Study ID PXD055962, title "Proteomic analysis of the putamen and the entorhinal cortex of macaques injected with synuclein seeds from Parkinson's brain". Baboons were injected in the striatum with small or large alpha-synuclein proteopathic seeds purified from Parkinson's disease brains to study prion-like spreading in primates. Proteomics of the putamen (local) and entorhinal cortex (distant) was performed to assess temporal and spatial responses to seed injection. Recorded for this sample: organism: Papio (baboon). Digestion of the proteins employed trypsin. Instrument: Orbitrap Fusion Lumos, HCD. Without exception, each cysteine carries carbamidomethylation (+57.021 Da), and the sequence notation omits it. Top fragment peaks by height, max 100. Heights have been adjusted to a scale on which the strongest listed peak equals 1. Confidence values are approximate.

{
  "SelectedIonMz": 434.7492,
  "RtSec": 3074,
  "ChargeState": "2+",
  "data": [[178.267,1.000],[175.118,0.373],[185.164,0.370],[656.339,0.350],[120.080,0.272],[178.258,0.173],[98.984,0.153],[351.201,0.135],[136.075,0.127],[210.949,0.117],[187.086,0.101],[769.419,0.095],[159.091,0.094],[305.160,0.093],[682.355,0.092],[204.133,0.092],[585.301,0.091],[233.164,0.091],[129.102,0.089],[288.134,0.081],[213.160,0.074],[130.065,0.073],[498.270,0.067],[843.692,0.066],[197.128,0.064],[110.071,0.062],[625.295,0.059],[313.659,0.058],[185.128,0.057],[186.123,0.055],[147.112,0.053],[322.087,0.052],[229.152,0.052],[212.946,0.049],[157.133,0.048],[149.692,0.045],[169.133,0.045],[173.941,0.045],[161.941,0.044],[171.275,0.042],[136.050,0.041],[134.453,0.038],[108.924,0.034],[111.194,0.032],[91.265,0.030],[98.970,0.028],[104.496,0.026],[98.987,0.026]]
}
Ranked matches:
1) VLASFFGK | very strong, 99%
Monoisotopic mass: 867.4854 Da; Intensity explained: 33%; Bonds covered: 7 of 7; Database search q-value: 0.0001; Stretches of unproven order: none
Peak annotations:
- F immonium, 120.08
- y1-H2O, 129.10
- y1, 147.11
- a2, 185.16
- y2-H2O, 186.12
- y2, 204.13
- b2, 213.16
- y3, 351.20
- y4, 498.27
- y5, 585.30
- y6, 656.34
- y7, 769.42